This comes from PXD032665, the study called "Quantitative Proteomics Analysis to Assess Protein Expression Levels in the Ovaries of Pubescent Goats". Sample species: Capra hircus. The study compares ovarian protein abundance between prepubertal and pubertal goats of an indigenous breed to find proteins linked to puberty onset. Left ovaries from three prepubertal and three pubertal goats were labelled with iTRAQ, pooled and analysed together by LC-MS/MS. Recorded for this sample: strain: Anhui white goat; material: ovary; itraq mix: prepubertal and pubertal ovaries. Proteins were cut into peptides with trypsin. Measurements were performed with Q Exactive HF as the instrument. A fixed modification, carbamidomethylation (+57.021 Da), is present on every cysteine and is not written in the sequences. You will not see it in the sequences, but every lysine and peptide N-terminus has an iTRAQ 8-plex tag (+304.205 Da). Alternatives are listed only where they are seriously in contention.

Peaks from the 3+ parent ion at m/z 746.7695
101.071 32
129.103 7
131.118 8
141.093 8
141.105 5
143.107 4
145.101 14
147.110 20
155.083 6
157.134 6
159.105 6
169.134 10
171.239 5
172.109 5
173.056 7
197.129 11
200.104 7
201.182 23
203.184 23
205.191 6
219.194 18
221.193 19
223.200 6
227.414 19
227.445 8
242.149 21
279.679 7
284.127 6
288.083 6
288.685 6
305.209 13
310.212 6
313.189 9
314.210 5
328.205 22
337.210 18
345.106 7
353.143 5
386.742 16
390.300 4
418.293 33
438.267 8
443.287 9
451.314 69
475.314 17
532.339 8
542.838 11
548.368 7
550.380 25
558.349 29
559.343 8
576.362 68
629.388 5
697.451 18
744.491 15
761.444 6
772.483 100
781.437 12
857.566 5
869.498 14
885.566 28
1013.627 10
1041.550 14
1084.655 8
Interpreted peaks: y(1) (451.31); y(2) (550.38); y(3) (697.45); y(5) (869.50); y(7) (1041.55); b(1) (418.29); b(2) (475.31); b(3) (576.36); b(5) (772.48); b(6) (885.57); b(7) (1013.63); b(8) (1084.66); b(3)-H2O (558.35); a(1) (390.30); a(3) (548.37); a(5) (744.49); a(6) (857.57); GD internal (173.06); LQ internal (242.15); DGD internal (288.08); PVL internal (310.21); PVLQ internal (438.27); immonium Q (101.07); cleaved tag (305.21)
Sequences that fit:
1. LGTPVLQALGDGDFVK | confident, 99%
PTMs: only the fixed ones
Calculated mass: 2237.2881 Da
Mass error: -0.6 ppm
Matched intensity: 58%
Bonds covered: 12 of 15
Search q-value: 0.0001
Measured neutral mass: 2237.287 Da